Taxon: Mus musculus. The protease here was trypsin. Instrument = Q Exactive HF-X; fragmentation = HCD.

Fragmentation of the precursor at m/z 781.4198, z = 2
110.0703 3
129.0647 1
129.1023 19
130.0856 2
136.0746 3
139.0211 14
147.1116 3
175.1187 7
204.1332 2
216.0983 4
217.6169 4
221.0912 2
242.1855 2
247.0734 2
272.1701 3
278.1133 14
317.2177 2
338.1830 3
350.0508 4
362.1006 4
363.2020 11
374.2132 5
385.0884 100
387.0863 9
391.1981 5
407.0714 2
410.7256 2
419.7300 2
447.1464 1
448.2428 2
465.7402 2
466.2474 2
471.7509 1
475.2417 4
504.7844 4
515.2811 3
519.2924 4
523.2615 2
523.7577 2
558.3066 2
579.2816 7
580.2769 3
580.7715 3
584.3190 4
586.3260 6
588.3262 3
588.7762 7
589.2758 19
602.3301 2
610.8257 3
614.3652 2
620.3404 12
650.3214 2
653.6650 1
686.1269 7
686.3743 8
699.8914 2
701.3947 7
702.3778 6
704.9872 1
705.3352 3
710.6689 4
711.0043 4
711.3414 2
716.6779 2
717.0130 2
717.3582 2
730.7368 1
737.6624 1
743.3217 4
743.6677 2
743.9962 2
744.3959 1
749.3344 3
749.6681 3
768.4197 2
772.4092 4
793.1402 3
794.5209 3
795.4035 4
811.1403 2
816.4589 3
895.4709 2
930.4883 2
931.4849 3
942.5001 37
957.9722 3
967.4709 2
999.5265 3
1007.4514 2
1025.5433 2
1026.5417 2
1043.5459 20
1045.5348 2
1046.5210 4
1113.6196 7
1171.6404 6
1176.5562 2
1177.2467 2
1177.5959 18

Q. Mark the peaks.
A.
175.1187 → y1
374.2132 → y4
744.3959 → y7
942.5001 → y9
471.7509 → y9(2+)
1043.5459 → y10
1171.6404 → y11
586.3260 → y11(2+)
699.8914 → y14(2+)
221.0912 → b2
278.1133 → b3
391.1981 → b4
519.2924 → b5
620.3404 → b6
1025.5433 → y10-H2O
602.3301 → b6-H2O
363.2020 → a4
772.4092 → precursor-H2O(2+)
136.0746 → Y immonium
1026.5417 → y10-H2O 13C

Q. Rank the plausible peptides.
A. YGGLKTPTQLEGAAR (confidence 99%)